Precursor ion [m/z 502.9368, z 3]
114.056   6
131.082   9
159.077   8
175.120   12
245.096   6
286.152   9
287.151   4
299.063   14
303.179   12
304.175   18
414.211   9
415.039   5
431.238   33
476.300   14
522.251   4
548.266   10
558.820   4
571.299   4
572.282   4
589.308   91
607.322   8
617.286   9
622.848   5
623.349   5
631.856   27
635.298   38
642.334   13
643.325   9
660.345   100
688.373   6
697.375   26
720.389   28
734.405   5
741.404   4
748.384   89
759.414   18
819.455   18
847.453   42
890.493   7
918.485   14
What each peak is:
ion	m/z
y1+	175.120
y2+	303.179
y3+	431.238
y5+	589.308
y6+	660.345
y7+	759.414
y11++	631.856
y12++	697.375
b1+	114.056
b2+	245.096
b4+	548.266
b5+	635.298
b6+	748.384
b7+	847.453
b8+	918.485
y2-NH3+	286.152
y3-NH3+	414.211
y5-H2O+	571.299
y5-NH3+	572.282
y6-H2O+	642.334
y7-H2O+	741.404
y11-H2O++	622.848
y12-H2O++	688.373
b5-H2O+	617.286
a6+	720.389
a7+	819.455
a8+	890.493
internal-AS-CO	131.082
internal-AS	159.077
internal-MFRS	522.251
y11-H2O++ 13C	623.349
Candidate peptides:
1. (+42.01)-AMFRSLVASAQQR, high
Modified residues: acetylation on the N-terminus
Chemical formula: C64H107N21O19S
Calculated mass: 1505.7773 Da
Mass error: +7.5 ppm
Bond coverage: 10 of 12
Protein: E3 ubiquitin-protein ligase RNF166 (RNF166, Q96A37)
Species: Homo sapiens
Neutral mass: 1505.789 Da
Order taken from the database: F3-R4, S9-A10

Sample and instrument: Species: Homo sapiens. Proteolytic enzyme: trypsin. Fragmented using HCD.